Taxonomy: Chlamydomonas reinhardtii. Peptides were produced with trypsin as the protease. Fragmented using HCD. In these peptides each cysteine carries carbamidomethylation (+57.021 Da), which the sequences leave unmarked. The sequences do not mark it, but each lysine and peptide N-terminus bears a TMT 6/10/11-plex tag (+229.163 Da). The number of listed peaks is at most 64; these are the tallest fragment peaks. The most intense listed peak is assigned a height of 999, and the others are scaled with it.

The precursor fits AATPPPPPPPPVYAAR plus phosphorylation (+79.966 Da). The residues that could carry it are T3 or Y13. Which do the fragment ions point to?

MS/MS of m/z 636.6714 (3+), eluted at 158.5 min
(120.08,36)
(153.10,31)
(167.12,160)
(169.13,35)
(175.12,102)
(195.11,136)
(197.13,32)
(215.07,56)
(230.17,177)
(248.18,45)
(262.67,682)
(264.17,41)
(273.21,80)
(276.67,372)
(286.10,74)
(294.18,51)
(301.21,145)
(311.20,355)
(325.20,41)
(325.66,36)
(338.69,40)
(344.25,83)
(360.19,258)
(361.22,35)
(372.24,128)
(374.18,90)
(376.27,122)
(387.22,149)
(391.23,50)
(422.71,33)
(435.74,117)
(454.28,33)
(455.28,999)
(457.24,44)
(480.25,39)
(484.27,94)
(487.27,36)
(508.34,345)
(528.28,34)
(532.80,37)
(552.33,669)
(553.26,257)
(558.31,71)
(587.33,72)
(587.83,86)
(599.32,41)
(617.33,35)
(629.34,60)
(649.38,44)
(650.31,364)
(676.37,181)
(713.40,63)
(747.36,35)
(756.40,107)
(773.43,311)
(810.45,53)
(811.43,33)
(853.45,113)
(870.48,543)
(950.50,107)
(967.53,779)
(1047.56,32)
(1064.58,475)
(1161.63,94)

The modification lies on T3, hence AAT[Phospho]PPPPPPPPVYAAR. The assignment to T3 agrees with y8 at 870.48, y9 at 967.53 and y10 at 1064.58, while the assignment to Y13 does not.

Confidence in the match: 99%
Peak annotations: 175.12 is y1, 480.25 is y4, 676.37 is y6, 338.69 is y6++, 773.43 is y7, 387.22 is y7++, 870.48 is y8, 435.74 is y8++, 967.53 is y9, 484.27 is y9++, 1064.58 is y10, 532.80 is y10++, 1161.63 is y11, 301.21 is b1, 372.24 is b2, 553.26 is b3, 650.31 is b4, 747.36 is b5, 756.40 is y7-NH3, 853.45 is y8-NH3, 950.50 is y9-NH3, 1047.56 is y10-NH3, 455.28 is b3-H3PO4, 552.33 is b4-H3PO4, 649.38 is b5-H3PO4, 273.21 is a1, 344.25 is a2, 167.12 is int. PP-CO, 169.13 is int. PV-CO, 195.11 is int. PP, 197.13 is int. PV, 294.18 is int. PPV, 391.23 is int. PPPV, 457.24 is int. PPVY, 528.28 is int. PPVYA, 599.32 is int. PPVYAA, 230.17 is tag ion